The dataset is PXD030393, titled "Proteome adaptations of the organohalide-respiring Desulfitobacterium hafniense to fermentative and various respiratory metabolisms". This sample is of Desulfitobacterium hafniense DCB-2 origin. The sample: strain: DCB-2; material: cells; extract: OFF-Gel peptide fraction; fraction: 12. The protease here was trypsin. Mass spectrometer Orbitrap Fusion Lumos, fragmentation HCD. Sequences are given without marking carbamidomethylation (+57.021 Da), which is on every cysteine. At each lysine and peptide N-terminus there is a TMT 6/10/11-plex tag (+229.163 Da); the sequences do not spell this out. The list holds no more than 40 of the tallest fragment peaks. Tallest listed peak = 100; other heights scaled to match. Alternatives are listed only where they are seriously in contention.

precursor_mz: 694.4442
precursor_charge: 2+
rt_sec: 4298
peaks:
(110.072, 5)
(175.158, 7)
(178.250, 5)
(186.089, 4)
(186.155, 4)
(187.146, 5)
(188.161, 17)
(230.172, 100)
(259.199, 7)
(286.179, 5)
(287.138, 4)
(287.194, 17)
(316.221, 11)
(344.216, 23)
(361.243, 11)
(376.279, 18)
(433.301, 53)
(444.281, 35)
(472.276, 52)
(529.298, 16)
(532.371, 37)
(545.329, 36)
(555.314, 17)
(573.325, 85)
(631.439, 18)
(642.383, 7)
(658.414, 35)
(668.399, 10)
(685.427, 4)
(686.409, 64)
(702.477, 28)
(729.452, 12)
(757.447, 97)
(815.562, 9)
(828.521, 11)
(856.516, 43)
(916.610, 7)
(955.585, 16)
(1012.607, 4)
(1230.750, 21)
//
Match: GGQTIAVVGK, confident
Mass error: +9.9 ppm; Source protein: ABC transporter related (Dhaf_0340, B8G1N4); Residues: 363-372; Protein's organism: Desulfitobacterium hafniense; Neutral mass: 1386.874 Da; Residues whose order the peaks leave open: none
Fragment assignments:
intact tag: 230.172
b6: 757.447
b4: 573.325
b5: 686.409
y2: 433.301
b3: 472.276
b7: 856.516
y3: 532.371
a4: 545.329
a3: 444.281
a5: 658.414
y5: 702.477
b2: 344.216
y1: 376.279
y4: 631.439
b4-H2O: 555.314
b1: 287.194
b8: 955.585
a6: 729.452
a7: 828.521
a2: 316.221
b5-H2O: 668.399
y6: 815.562
a1: 259.199
y7: 916.610
internal-TIA: 286.179
internal-GQ: 186.089
internal-GQT: 287.138
b9: 1012.607